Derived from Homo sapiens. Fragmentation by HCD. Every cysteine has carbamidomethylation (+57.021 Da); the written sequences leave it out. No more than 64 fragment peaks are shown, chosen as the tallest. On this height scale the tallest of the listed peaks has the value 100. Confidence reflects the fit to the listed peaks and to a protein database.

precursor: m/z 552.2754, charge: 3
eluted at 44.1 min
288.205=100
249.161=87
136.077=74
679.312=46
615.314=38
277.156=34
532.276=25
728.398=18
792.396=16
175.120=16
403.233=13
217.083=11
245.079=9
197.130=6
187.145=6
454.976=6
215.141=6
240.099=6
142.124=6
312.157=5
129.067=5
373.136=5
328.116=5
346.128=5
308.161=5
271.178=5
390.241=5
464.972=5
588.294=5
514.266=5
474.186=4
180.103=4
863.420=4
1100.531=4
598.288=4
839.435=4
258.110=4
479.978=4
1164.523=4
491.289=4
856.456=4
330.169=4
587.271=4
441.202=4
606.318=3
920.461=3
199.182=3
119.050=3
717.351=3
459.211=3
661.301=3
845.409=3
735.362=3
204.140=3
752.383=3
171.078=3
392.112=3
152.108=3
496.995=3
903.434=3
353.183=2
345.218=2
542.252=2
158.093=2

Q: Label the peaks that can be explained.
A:
175.120,y1 +R
288.205,y2 +L
403.233,y3 +D
532.276,y4 +E
679.312,y5 +M(ox)
792.396,y6 +I
920.461,y7 +Q
1164.523,y9 +DE
277.156,b2 +YL
390.241,b3 +L
491.289,b4 +T
606.318,b5 +D
735.362,b6 +E
863.420,b7 +Q
158.093,y1-NH3
271.178,y2-NH3
514.266,y4-H2O
615.314,y5-CH4SO
661.301,y5-H2O
728.398,y6-CH4SO
856.456,y7-CH4SO
903.434,y7-NH3
1100.531,y9-CH4SO
717.351,b6-H2O
845.409,b7-H2O
249.161,a2
187.145,internal-LT-CO
197.130,internal-LT-H2O
215.141,internal-LT
217.083,internal-TD
240.099,internal-EQ-H2O
245.079,internal-DE
258.110,internal-EQ
312.157,internal-LTD-H2O
328.116,internal-TDE-H2O
330.169,internal-LTD
346.128,internal-TDE
373.136,internal-DEQ
392.112,internal-M(ox)ED
459.211,internal-LTDE
474.186,internal-TDEQ
136.077,Imm-Y

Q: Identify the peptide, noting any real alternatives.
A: YLLTDEQIM(ox)EDLR
Reliability: confident, 99%

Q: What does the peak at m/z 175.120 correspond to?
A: Ion y1 is the peak at m/z 175.120: the last residue (R), charge 1+.